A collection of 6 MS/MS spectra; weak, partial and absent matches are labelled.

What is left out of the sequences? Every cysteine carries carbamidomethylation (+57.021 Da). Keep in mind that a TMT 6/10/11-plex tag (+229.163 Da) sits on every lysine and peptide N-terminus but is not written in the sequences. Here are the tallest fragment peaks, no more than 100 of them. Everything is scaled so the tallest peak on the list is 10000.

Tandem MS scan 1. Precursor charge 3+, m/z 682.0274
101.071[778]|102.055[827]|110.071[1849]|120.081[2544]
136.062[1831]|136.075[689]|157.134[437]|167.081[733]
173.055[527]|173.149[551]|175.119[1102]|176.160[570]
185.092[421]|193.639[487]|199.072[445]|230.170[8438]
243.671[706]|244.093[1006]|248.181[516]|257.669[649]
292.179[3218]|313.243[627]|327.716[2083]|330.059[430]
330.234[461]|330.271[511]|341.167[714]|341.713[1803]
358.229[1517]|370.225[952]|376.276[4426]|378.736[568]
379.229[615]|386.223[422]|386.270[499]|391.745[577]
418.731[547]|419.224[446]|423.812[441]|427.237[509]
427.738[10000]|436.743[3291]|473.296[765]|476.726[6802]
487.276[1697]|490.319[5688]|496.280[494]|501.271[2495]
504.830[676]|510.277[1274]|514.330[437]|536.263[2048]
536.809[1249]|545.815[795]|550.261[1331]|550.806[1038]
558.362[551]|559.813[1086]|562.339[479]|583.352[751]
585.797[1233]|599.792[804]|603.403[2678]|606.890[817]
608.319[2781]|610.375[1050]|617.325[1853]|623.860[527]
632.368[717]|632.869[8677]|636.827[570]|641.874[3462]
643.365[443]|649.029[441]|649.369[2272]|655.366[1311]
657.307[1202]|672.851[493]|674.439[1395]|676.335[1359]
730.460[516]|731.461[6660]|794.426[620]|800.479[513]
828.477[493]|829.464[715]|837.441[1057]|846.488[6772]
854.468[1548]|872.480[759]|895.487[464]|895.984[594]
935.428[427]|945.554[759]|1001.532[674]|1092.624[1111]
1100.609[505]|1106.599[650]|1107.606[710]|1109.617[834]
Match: RQS[Phospho]VGDFVN[Deamidated]GALNK, high, 90%
Molecular formula: C80[13C]8H145N22[15N]2O29P
Measured neutral mass: 2043.060 Da
Order taken from the database: V4-D6
Interpreted peaks: 427.738 (b(6)-H3PO4(2+)), 230.170 (whole tag), 476.726 (b(6)(2+)), 846.488 (y(6)), 731.461 (y(5)), 490.319 (y(2)), 376.276 (y(1)), 292.179 (b(3)-H3PO4(2+)), 608.319 (b(9)-H3PO4(2+)), 603.403 (y(3)), 120.081 (imm. F), 501.271 (b(7)-H3PO4(2+)), 649.369 (p-H3PO4(3+)), 341.713 (b(4)-H3PO4(2+)), 854.468 (b(6)-H3PO4), 674.439 (y(4)), 550.261 (b(7)(2+)), 657.307 (b(9)(2+)), 1092.624 (y(8)), 550.806 (b(8)-H3PO4(2+)), 244.093 (int(N[Deamidated]GA)), 370.225 (b(5)-H3PO4(2+)), 599.792 (b(8)(2+)), 101.071 (imm. Q), 473.296 (y(2)-NH3), 945.554 (y(7)), 583.352 (b(3)-H3PO4), 829.464 (y(6)-NH3), 341.167 (b(3)(2+)), 1001.532 (b(7)-H3PO4), 257.669 (b(2)(2+)), 636.827 (b(10)-H3PO4(2+)), 173.055 (int(GD)), 1100.609 (b(8)-H3PO4), 386.270 (b(1)), 193.639 (b(1)(2+)), 514.330 (b(2))

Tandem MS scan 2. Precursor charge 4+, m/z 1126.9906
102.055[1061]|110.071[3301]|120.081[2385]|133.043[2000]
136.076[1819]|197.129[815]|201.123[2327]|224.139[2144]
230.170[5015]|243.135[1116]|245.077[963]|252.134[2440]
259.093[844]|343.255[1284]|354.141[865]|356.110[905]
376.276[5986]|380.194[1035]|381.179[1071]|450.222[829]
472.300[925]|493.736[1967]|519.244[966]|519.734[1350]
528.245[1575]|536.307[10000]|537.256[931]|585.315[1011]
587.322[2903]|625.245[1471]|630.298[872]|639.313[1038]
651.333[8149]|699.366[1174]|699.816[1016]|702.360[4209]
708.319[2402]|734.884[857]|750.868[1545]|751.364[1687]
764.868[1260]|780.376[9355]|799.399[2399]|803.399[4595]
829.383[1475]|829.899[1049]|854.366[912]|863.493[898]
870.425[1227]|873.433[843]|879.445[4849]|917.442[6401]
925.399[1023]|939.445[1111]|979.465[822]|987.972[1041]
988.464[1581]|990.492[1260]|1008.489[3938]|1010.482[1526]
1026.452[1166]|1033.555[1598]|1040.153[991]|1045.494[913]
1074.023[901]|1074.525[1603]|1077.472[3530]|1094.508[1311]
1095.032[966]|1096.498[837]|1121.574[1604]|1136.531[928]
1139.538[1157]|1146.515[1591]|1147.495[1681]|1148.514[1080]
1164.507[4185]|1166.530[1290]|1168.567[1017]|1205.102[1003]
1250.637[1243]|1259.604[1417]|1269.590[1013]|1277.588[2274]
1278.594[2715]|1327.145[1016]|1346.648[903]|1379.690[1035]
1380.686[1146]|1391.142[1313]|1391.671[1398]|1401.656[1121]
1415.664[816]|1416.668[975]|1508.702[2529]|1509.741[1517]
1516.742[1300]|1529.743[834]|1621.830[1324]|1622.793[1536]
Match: LEDDTNCSLS[Phospho]S[Phospho]IEEDFLTASEHLEEEIEVEDCK with an M+1 precursor, low, 45%; else LEDDTNCSLSS[Phospho]IEEDFLT[Phospho]ASEHLEEEIEVEDCK with an M+1 precursor, very low, 15%; else LEDDTNCSLSS[Phospho]IEEDFLTAS[Phospho]EHLEEEIEVEDCK with an M+1 precursor, very low, 10%; else LEDDTNCSLS[Phospho]SIEEDFLT[Phospho]ASEHLEEEIEVEDCK with an M+1 precursor, very low, 10%
Measured neutral mass: 4503.933 Da (M+1 peak)
Interpreted peaks, assuming the first: 536.307 (y(2)), 780.376 (y(4)), 651.333 (y(3)), 917.442 (b(6)), 376.276 (y(1)), 230.170 (whole tag), 879.445 (y(5)), 803.399 (b(5)), 702.360 (b(4)), 1164.507 (b(8)), 1008.489 (y(6)), 1077.472 (b(7)), 110.071 (imm. H), 587.322 (b(3)), 1278.594 (b(9) isotope), 1508.702 (y(10)), 120.081 (imm. F), 201.123 (int(SL)), 1277.588 (b(9)), 133.043 (imm. C(cam)), 1121.574 (y(7)), 343.255 (b(1)), 243.135 (int(IE)), 102.055 (imm. E), 987.972 (y(14)(2+)), 380.194 (int(EHL)), 245.077 (int(ED)), 472.300 (b(2)), 354.141 (int(SEH)), 259.093 (int(EE))

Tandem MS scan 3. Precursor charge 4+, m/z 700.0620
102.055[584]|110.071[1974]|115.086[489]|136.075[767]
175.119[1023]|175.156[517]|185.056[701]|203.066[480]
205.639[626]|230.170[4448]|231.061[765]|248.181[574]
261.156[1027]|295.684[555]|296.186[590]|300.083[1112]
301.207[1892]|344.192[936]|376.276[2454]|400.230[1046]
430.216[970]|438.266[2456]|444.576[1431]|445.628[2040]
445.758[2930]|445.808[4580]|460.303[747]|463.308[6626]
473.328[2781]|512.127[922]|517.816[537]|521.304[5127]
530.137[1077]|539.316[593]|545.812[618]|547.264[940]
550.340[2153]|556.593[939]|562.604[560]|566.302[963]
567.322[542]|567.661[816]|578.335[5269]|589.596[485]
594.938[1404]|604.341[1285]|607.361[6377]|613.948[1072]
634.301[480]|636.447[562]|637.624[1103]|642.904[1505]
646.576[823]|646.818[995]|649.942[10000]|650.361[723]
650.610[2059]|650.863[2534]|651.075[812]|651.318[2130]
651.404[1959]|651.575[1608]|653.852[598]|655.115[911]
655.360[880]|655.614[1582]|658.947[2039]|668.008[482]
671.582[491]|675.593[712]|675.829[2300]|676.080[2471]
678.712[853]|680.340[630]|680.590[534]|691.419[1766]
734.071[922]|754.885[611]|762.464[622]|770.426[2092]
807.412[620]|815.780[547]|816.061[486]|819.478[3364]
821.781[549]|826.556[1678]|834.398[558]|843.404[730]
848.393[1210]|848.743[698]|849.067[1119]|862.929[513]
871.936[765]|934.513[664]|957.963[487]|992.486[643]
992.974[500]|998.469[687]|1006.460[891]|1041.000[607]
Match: AHT[Phospho]PS[Phospho]GDEQEREHN[Deamidated]GALDSK, high, 85%
Molecular formula: C103[13C]8H177N31[15N]2O47P2
Measured neutral mass: 2796.219 Da
Order taken from the database: T3-D7, Q9-H13
Interpreted peaks: 463.308 (y(2)), 578.335 (y(3)), 521.304 (b(3)-H3PO4), 230.170 (whole tag), 819.478 (y(6)), 438.266 (b(2)), 376.276 (y(1)), 110.071 (imm. H), 301.207 (b(1)), 691.419 (y(4)), 261.156 (b(3)-H3PO4(2+)), 871.936 (y(13)(2+)), 934.513 (y(7)), 762.464 (y(5)), 807.412 (y(12)(2+)), 1041.000 (y(17)-H3PO4(2+)), 102.055 (imm. E), 862.929 (y(13)-H2O(2+))

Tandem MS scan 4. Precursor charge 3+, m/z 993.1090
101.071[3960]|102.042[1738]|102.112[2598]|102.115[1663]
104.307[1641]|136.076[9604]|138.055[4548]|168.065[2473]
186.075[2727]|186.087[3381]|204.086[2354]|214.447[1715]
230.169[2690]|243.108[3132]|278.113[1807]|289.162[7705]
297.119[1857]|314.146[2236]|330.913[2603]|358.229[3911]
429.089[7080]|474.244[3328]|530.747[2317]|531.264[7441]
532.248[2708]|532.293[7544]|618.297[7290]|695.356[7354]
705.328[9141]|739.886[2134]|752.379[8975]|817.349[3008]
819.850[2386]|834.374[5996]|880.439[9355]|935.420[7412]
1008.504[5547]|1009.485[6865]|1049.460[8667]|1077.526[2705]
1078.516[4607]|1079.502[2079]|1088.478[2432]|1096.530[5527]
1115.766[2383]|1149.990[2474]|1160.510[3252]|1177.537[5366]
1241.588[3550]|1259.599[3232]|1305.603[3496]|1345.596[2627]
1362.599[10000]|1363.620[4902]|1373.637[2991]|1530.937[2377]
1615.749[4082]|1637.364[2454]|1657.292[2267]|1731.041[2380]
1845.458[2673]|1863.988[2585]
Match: QSSYGQQSYN[Deamidated]NQGQQNTESSGGQGGR, low, 60%; else QSSYGQQ[Deamidated]SYNNQGQQNTESSGGQGGR, very low, 20%; else QSSYGQQSYNN[Deamidated]QGQQNTESSGGQGGR, very low, 10%; else QSSYGQQSYNNQGQQNTESSGGQGGR with an M+1 precursor, very low, 5%
Measured neutral mass: 2976.305 Da
Interpreted peaks, assuming the first: 1362.599 (y(14)), 136.076 (imm. Y), 880.439 (b(6)), 705.328 (y(8)), 752.379 (b(5)), 1049.460 (y(11)), 289.162 (y(3)), 532.293 (b(3)), 531.264 (y(6)), 935.420 (y(10)), 695.356 (b(4)), 618.297 (y(7)), 834.374 (y(9)), 1008.504 (b(7)), 1177.537 (y(12)), 1078.516 (b(8)-NH3), 101.071 (imm. Q), 358.229 (b(1)), 186.087 (int(GQ)), 474.244 (y(5)), 1160.510 (y(12)-NH3), 243.108 (int(NQ)), 817.349 (y(9)-NH3), 1373.637 (b(10)), 1077.526 (b(8)-H2O), 230.169 (whole tag), 314.146 (int(GQQ))

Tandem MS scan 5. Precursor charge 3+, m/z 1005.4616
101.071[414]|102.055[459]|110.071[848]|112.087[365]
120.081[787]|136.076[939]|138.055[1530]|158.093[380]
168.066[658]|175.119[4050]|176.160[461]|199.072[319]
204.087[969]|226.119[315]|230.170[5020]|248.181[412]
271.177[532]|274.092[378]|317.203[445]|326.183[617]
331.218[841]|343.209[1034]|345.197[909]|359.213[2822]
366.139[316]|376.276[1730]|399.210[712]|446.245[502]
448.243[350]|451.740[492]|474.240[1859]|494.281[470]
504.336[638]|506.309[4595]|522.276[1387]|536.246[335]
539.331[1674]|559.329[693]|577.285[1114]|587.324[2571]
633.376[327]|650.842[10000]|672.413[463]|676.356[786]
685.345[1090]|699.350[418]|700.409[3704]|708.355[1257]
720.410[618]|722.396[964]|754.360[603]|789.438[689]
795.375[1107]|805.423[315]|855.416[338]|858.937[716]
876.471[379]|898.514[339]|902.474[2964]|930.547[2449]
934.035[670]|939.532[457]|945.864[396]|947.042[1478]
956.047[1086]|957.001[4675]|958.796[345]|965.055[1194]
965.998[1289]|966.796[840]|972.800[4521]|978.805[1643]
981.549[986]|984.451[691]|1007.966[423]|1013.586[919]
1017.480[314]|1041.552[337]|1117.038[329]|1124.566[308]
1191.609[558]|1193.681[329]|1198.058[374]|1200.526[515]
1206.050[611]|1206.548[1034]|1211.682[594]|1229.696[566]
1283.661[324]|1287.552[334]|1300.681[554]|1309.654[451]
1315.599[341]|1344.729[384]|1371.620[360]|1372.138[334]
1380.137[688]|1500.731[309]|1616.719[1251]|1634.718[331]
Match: EYYST[Phospho]ESESLTN[Deamidated]GGQRPPSDAFLR, high, 90%
Molecular formula: C124[13C]4H194N32[15N]O49P
Measured neutral mass: 3013.363 Da
Order taken from the database: S4-E8, S9-N12, G13-R16, P18-D20, A21-L23
Interpreted peaks: 650.842 (y(12)(2+)), 230.170 (whole tag), 506.309 (y(4)), 972.800 (p-H3PO4(3+)), 175.119 (y(1)), 902.474 (y(8)), 359.213 (b(1)), 522.276 (b(2)), 1616.719 (b(12)-H3PO4), 685.345 (b(3)), 1206.548 (b(20)-H3PO4(2+) isotope), 136.076 (imm. Y), 331.218 (a(1)), 120.081 (imm. F), 858.937 (y(16)(2+)), 399.210 (int(GGQR)), 984.451 (b(6)-H3PO4), 1206.050 (b(20)-H3PO4(2+)), 754.360 (b(4)-H2O), 1300.681 (y(12)), 271.177 (y(2)-NH3), 1200.526 (b(8)-H3PO4), 451.740 (y(8)(2+)), 494.281 (a(2)), 102.055 (imm. E), 1007.966 (b(16)-H3PO4(2+)), 699.350 (y(13)-H2O(2+)), 101.071 (imm. Q), 158.093 (y(1)-NH3), 1198.058 (y(22)-H3PO4(2+)), 112.087 (imm. R-NH3), 855.416 (b(5)-H3PO4), 1041.552 (y(9)-NH3), 1287.552 (b(9)-H3PO4), 1283.661 (y(12)-NH3), 805.423 (y(7))

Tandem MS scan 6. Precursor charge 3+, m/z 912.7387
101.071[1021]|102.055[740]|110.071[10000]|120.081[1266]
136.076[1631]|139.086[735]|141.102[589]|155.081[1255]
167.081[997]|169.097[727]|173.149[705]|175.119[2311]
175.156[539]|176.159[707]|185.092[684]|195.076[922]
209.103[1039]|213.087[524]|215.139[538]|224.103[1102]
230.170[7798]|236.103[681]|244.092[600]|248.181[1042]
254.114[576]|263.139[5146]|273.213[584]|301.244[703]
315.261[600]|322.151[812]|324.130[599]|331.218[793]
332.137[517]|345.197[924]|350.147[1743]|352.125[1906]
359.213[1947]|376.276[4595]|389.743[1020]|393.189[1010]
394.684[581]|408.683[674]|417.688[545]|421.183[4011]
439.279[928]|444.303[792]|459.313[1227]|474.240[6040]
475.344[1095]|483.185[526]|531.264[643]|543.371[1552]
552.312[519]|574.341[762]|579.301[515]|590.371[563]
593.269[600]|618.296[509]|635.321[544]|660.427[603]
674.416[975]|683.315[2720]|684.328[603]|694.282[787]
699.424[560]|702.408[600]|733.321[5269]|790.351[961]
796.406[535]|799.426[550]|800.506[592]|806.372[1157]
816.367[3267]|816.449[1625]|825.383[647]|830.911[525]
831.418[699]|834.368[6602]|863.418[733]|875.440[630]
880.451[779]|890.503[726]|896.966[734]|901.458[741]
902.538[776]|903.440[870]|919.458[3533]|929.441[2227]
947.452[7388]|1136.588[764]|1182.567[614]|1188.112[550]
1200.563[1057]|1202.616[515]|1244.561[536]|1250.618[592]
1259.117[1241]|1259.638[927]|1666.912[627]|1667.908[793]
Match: EN[Deamidated]GS[Phospho]DTLPSSPGSGDQTLPDHAPF, very low, 30%
Measured neutral mass: 2735.194 Da
Interpreted peaks: 110.071 (imm. H), 230.170 (whole tag), 474.240 (b(2)), 263.139 (y(2)), 421.183 (int(PDHA)), 683.315 (y(6)), 929.441 (b(7)-H3PO4), 359.213 (b(1)), 350.147 (int(PDH)), 120.081 (imm. F), 1200.563 (b(10)-H3PO4), 101.071 (imm. Q), 331.218 (a(1)), 102.055 (imm. E), 531.264 (b(3)), 324.130 (int(DHA)), 796.406 (y(7))

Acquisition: The sample under study is from Rattus norvegicus. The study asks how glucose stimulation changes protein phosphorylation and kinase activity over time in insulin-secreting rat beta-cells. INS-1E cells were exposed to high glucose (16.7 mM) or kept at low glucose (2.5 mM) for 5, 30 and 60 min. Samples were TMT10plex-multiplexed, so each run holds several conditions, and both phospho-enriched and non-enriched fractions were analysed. Protein cleavage by trypsin. Recorded on LTQ Orbitrap Elite.